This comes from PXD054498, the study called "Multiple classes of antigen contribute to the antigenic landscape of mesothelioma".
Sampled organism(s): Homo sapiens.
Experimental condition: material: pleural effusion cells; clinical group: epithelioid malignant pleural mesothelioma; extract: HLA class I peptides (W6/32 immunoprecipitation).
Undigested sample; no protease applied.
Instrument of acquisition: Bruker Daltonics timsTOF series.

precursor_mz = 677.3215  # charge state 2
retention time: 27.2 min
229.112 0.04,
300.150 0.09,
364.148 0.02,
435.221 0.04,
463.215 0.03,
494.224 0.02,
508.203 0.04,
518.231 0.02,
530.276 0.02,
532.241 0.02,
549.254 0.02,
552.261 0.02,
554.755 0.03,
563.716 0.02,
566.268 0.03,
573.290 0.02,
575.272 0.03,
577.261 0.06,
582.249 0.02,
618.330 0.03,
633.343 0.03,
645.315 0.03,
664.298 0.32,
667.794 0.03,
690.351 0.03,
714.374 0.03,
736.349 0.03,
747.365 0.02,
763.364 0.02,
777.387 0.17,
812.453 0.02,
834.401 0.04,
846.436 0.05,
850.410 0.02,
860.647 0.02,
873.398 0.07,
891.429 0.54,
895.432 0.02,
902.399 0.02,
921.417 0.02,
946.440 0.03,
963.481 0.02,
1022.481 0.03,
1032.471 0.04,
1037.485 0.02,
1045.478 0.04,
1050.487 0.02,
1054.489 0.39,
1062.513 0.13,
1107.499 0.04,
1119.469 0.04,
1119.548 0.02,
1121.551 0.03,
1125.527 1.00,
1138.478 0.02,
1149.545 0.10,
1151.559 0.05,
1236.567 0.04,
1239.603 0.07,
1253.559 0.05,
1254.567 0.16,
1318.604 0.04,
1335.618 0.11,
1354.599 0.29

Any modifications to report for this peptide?
No modification to report.

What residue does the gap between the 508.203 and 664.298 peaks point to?
gap=156.095; residue=arginine (R); residue mass=156.101

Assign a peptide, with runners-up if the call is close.
VEAYNIRTDSW
Posterior probability: 99%
Close rivals: n/a

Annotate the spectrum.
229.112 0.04 [b2+],
300.150 0.09 [b3+],
364.148 0.02 [internal EAY],
435.221 0.04 [a4+],
463.215 0.03 [b4+],
494.224 0.02 [?],
508.203 0.04 [y4+],
518.231 0.02 [?],
530.276 0.02 [?],
532.241 0.02 [?],
549.254 0.02 [?],
552.261 0.02 [?],
554.755 0.03 [y9-NH3++],
563.716 0.02 [?],
566.268 0.03 [b10-H2O++],
573.290 0.02 [?],
575.272 0.03 [b10++],
577.261 0.06 [b5+],
582.249 0.02 [?],
618.330 0.03 [?],
633.343 0.03 [?],
645.315 0.03 [?],
664.298 0.32 [y5+],
667.794 0.03 [?],
690.351 0.03 [b6+],
714.374 0.03 [?],
736.349 0.03 [?],
747.365 0.02 [?],
763.364 0.02 [?],
777.387 0.17 [y6+],
812.453 0.02 [?],
834.401 0.04 [?],
846.436 0.05 [b7+],
850.410 0.02 [?],
860.647 0.02 [?],
873.398 0.07 [y7-H2O+],
891.429 0.54 [y7+],
895.432 0.02 [?],
902.399 0.02 [?],
921.417 0.02 [?],
946.440 0.03 [?],
963.481 0.02 [?],
1022.481 0.03 [?],
1032.471 0.04 [?],
1037.485 0.02 [y8-NH3+],
1045.478 0.04 [b9-NH3+],
1050.487 0.02 [?],
1054.489 0.39 [y8+],
1062.513 0.13 [b9+],
1107.499 0.04 [y9-H2O+],
1119.469 0.04 [?],
1119.548 0.02 [?],
1121.551 0.03 [a10+],
1125.527 1.00 [y9+],
1138.478 0.02 [?],
1149.545 0.10 [b10+],
1151.559 0.05 [?],
1236.567 0.04 [y10-H2O+],
1239.603 0.07 [?],
1253.559 0.05 [?],
1254.567 0.16 [y10+],
1318.604 0.04 [?],
1335.618 0.11 [?],
1354.599 0.29 [?]

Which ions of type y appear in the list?
y4, y5, y6, y7, y8, y9 and y10.

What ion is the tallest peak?
That peak, m/z 1125.527, is y9+: the last 9 residues (AYNIRTDSW), charge 1+.

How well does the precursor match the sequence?
Theoretical m/z 677.3253; mass error -5.6 ppm.